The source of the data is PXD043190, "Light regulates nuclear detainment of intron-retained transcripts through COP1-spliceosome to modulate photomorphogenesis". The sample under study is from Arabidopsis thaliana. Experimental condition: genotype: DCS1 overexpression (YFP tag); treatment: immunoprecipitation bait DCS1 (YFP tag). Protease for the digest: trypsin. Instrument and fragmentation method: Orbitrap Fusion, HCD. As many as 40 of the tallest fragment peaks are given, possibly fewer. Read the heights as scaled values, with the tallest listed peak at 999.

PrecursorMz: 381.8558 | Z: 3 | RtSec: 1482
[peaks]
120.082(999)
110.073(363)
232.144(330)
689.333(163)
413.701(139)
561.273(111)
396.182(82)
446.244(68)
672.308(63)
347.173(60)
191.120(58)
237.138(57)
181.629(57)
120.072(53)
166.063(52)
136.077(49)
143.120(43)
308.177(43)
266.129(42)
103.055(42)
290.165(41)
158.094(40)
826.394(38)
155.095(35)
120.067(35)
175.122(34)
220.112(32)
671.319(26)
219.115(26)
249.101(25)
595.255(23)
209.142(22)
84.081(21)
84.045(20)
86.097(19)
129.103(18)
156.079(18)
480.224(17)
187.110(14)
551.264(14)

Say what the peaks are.
ion	m/z
y1	175.122
y2	232.144
y3	347.173
y4	446.244
y5	561.273
y6	689.333
y7	826.394
y7(2+)	413.701
b2	219.115
y1-NH3	158.094
y6-H2O	671.319
y6-NH3	672.308
a2	191.120
int(VH-CO)	209.142
int(VH)	237.138
int(HQ)	266.129
int(AVH)	308.177
imm(Q-NH3)	84.045
imm(H)	110.073
imm(F)	120.082

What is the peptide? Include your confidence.
FAVHQDVDGR
Confidence in the match: 0.99

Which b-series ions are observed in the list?
b2.

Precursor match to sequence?
Since the calculated m/z is 381.8562, the error works out to -1.1 ppm.

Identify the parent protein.
Ketol-acid reductoisomerase, chloroplastic (At3g58610, Q05758), residues 271 to 280.